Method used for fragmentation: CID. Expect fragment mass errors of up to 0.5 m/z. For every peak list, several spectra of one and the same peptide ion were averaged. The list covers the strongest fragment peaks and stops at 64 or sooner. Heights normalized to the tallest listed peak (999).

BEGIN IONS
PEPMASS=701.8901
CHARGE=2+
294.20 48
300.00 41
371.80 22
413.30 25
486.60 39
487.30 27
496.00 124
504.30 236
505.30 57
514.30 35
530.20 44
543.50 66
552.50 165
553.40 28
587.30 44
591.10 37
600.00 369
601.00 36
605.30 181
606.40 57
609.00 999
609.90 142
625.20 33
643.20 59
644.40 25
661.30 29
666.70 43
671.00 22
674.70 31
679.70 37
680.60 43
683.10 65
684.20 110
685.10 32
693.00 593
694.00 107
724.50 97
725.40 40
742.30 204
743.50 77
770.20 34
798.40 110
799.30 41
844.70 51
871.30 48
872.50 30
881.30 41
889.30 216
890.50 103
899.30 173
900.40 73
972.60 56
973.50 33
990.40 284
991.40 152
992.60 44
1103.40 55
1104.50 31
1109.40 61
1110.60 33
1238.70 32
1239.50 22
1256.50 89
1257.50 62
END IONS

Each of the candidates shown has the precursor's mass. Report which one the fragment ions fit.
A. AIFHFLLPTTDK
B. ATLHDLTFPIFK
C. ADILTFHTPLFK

C
Per candidate, the matched b and y ions number 4 for A, 6 for B and 20 for C.

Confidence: 99%
Explained peaks: 294.20 is y(2), 300.00 is b(3), 413.30 is b(4), 496.00 is b(5)-H2O or y(8)^2, 504.30 is y(4), 505.30 is y(4) iso1, 514.30 is b(5), 552.50 is y(9)^2, 587.30 is y(5)-H2O, 600.00 is y(10)-H2O^2, 605.30 is y(5), 606.40 is y(5) iso1, 609.00 is y(10)^2, 643.20 is b(6)-H2O, 661.30 is b(6), 693.00 is p-H2O^2, 742.30 is y(6), 798.40 is b(7), 799.30 is b(7) iso1, 881.30 is b(8)-H2O, 889.30 is y(7), 899.30 is b(8), 900.40 is b(8) iso1, 990.40 is y(8), 991.40 is y(8) iso1, 1103.40 is y(9), 1104.50 is y(9) iso1, 1109.40 is b(10), 1110.60 is b(10) iso1, 1256.50 is b(11), 1257.50 is b(11) iso1